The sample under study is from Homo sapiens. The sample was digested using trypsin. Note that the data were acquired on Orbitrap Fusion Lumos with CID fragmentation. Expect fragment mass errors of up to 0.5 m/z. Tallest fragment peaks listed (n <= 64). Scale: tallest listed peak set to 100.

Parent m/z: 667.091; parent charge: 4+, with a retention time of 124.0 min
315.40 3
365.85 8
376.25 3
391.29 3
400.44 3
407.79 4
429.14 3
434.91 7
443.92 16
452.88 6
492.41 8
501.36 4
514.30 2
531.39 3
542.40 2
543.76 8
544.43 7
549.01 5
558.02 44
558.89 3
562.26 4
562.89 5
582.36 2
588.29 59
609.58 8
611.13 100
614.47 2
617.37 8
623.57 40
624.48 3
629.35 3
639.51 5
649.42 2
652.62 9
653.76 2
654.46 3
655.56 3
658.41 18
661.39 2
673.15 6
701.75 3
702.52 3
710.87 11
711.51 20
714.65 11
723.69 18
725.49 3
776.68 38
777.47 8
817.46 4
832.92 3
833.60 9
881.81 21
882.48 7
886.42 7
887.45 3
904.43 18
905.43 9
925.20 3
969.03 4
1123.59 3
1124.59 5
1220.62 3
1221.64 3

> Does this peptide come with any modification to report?
Yes. What should be reported: a TMT 6/10/11-plex tag on the N-terminus.

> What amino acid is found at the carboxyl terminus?
Residue: arginine (R).

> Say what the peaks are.
| m/z | ion |
|---|---|
| 531.39 | y(4) |
| 1123.59 | y(10) |
| 1220.62 | y(11) +P |
| 611.13 | y(11) 2+ |
| 661.39 | y(12) 2+ +T |
| 710.87 | y(13) 2+ +V |
| 776.68 | y(14) 2+ +M |
| 832.92 | y(15) 2+ +L |
| 881.81 | y(16) 2+ +P |
| 588.29 | y(16) 3+ |
| 925.20 | y(17) 2+ +S |
| 617.37 | y(17) 3+ |
| 629.35 | b(3) +[+229.1629]-FHD |
| 365.85 | b(4) 2+ +T |
| 817.46 | b(5) +S |
| 904.43 | b(6) +S |
| 558.02 | b(8) 2+ +PL |
| 623.57 | b(9) 2+ +M |
| 723.69 | b(11) 2+ +VT |
| 886.42 | b(6)-H2O |
| 443.92 | b(6)-H2O 2+ |
| 492.41 | b(7)-H2O 2+ |
| 714.65 | b(11)-H2O 2+ |
| 887.45 | b(6)-H2O M+1 |
| 905.43 | b(6) M+1 |

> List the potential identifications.
[+229.1629]-FHDTSSPLMVTPPSAEAHWAVR (99%)

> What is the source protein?
Epidermal growth factor receptor substrate 15-like 1 (EPS15L1, Q9UBC2), residues 103 to 124.

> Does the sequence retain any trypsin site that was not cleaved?
Zero missed sites.